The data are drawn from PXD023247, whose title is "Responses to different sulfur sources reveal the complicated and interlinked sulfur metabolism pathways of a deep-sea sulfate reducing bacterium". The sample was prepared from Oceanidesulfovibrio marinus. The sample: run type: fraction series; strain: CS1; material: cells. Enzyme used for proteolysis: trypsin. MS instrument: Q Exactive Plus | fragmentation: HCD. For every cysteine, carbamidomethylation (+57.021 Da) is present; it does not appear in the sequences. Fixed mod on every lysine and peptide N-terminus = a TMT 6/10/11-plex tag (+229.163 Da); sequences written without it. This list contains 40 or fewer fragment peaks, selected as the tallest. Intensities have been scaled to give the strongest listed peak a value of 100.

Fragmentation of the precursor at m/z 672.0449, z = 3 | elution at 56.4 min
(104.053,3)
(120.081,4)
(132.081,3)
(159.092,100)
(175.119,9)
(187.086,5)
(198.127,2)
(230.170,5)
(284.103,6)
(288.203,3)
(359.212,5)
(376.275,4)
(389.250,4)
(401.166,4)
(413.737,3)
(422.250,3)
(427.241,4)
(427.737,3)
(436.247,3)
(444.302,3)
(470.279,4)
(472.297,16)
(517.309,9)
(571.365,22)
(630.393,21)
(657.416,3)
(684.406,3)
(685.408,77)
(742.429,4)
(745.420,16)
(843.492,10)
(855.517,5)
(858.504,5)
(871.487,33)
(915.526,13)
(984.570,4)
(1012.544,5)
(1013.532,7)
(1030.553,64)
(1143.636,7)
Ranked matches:
#1 EIVNWLN(deam)GLDIQTLR (0.99)
Modified residues: deamidation on N7; Theoretical neutral mass: 2013.1098 Da; Precursor mass error: +1.5 ppm; Cleavages seen: 14 of 14; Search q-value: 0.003; Taxon: Oceanidesulfovibrio marinus
Marked peaks: {"159.092": "immonium W", "685.408": "b4", "1030.553": "y9", "871.487": "b5", "571.365": "b3", "630.393": "y5", "745.420": "y6", "472.297": "b2", "915.526": "y8", "843.492": "a5", "175.119": "y1", "517.309": "y4", "1013.532": "y9-17", "1143.636": "y10", "359.212": "b1", "230.170": "intact tag", "1012.544": "y9-18", "858.504": "y7", "389.250": "y3", "401.166": "internal N(deam)GLD", "984.570": "b6", "657.416": "a4", "288.203": "y2", "444.302": "a2"}